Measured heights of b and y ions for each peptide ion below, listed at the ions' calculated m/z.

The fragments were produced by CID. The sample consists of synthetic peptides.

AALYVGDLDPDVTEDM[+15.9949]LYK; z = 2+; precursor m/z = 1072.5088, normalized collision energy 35
> 1997.905 3.0 b18
> 1834.842 3.0 b17
> 1725.789 10.0 y15
> 1721.757 2.0 b16
> 1626.720 35.0 y14
> 1574.722 2.0 b15
> 1569.699 9.0 y13
> 1459.695 3.0 b14
> 1454.672 12.0 y12
> 1341.588 58.0 y11
> 1330.652 3.0 b13
> 1229.605 15.0 b12
> 1226.561 100.0 y10
> 1130.536 5.0 b11
> 1129.508 4.0 y9
> 1036.990 5.0 y18 2+
> 1015.509 5.0 b10
> 1014.481 7.0 y8
> 1001.472 9.0 y17 2+
> 944.930 9.0 y16 2+
> 918.457 45.0 b9
> 915.413 29.0 y7
> 863.398 11.0 y15 2+
> 814.365 8.0 y6
> 813.864 3.0 y14 2+
> 803.430 22.0 b8
> 785.353 9.0 y13 2+
> 690.346 9.0 b7
> 685.323 4.0 y5
> 613.784 1.0 y10 2+
> 575.319 3.0 b6
> 570.296 3.0 y4
> 518.297 10.0 b5
> 419.229 5.0 b4

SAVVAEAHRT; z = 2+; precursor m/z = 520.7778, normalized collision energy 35
> 882.479 6.0 y8
> 783.411 49.0 y7
> 765.389 17.0 b8
> 684.342 100.0 y6
> 628.330 5.0 b7
> 613.305 49.0 y5
> 557.293 4.0 b6
> 484.263 29.0 y4
> 477.262 4.0 y9 2+
> 461.249 77.0 b9 2+
> 441.743 49.0 y8 2+
> 428.250 8.0 b5
> 413.226 26.0 y3
> 392.209 37.0 y7 2+
> 383.198 8.0 b8 2+
> 357.213 13.0 b4
> 342.675 10.0 y6 2+
> 307.156 2.0 y5 2+
> 276.167 14.0 y2
> 258.145 39.0 b3
> 159.076 4.0 b2

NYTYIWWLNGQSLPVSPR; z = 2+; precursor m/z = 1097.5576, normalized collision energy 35
> 1922.944 6.0 b16
> 1835.911 18.0 b15
> 1652.891 4.0 y14
> 1639.790 35.0 b13
> 1539.807 16.0 y13
> 1526.706 8.0 b12
> 1439.674 11.0 b11
> 1353.727 19.0 y12
> 1311.616 3.0 b10
> 1254.594 4.0 b9
> 1167.648 15.0 y11
> 1140.551 6.0 b8
> 1054.564 22.0 y10
> 1027.467 6.0 b7
> 940.521 13.0 y9
> 883.500 4.0 y8
> 841.388 5.0 b6
> 755.441 17.0 y7
> 668.409 13.0 y6
> 655.309 4.0 b5
> 555.325 100.0 y5
> 359.204 13.0 y3

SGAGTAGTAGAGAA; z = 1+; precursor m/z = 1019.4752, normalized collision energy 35
> 932.443 2.2 y13
> 930.428 100.0 b13
> 875.422 17.8 y12
> 859.390 17.8 b12
> 804.385 8.9 y11
> 802.369 15.6 b11
> 747.363 4.4 y10
> 731.332 11.1 b10
> 674.310 8.9 b9
> 646.315 13.3 y9
> 575.278 20.0 y8
> 518.257 4.4 y7
> 417.209 2.2 y6

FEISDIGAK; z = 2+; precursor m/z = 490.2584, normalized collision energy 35
> 833.404 2.0 b8
> 832.441 4.0 y8
> 705.345 1.0 b6
> 703.398 100.0 y7
> 592.261 4.0 b5
> 590.314 34.0 y6
> 503.282 4.0 y5
> 477.234 1.0 b4
> 416.724 1.0 y8 2+
> 390.202 8.0 b3
> 388.255 8.0 y4
> 352.203 1.0 y7 2+
> 277.118 60.0 b2
> 275.171 2.0 y3

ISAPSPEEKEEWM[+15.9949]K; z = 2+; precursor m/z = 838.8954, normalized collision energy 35
> 1530.678 2.6 b13
> 1405.630 13.2 y11
> 1383.643 10.5 b12
> 1308.578 7.9 y10
> 1221.546 26.3 y9
> 1197.563 15.8 b11
> 1068.521 5.3 b10
> 995.450 7.9 y7
> 866.408 10.5 y6
> 811.383 2.6 b8
> 782.353 23.7 y13 2+
> 765.843 5.3 b13 2+
> 738.837 39.5 y12 2+
> 703.319 100.0 y11 2+
> 692.325 2.6 b12 2+
> 682.341 7.9 b7
> 654.792 5.3 y10 2+
> 611.276 36.8 y9 2+
> 609.270 5.3 y4
> 562.750 13.2 y8 2+
> 480.228 7.9 y3